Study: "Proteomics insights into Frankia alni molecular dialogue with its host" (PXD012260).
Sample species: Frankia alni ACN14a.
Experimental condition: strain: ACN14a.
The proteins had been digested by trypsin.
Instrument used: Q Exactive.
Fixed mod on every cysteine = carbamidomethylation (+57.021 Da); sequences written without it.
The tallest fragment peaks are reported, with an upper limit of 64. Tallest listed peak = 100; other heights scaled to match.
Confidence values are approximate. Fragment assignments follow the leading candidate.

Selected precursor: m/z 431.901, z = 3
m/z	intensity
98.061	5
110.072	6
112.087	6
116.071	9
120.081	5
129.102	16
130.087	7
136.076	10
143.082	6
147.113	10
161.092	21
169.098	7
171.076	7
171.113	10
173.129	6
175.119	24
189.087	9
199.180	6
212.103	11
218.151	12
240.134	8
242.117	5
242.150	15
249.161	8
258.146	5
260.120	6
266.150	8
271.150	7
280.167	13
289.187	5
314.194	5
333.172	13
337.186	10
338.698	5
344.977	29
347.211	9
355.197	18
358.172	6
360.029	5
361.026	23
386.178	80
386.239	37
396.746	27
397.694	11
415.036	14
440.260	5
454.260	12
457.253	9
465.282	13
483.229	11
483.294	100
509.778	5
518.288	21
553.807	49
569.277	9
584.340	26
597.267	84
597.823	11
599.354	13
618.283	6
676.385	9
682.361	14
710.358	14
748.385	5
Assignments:
ion	m/z
Imm-R-NH3	112.09
y1-H2O	129.10
y1-NH3	130.09
int. AA	143.08
y1	147.11
int. PA	169.10
int. PN	212.10
y2	218.15
int. PAA	240.13
b4^2	242.12
y5^2	242.15
int. PPA	266.15
b2	271.15
y3	289.19
int. PPAA	337.19
b3	386.18
y4	386.24
b7-NH3^2	397.69
b4	483.23
y5	483.29
a5	569.28
y6	584.34
b5	597.27
a6	682.36
b6	710.36
Candidate peptides:
1. RNDPNITPPAAK | almost certain
PTMs: none | Chemical formula: C55H92N18O18 | Monoisotopic mass: 1292.6837 Da | Cleavages seen: 10 of 11 | Source protein: Branched-chain-amino-acid aminotransferase (ilvE, Q0RDJ5) | Protein positions: 138-149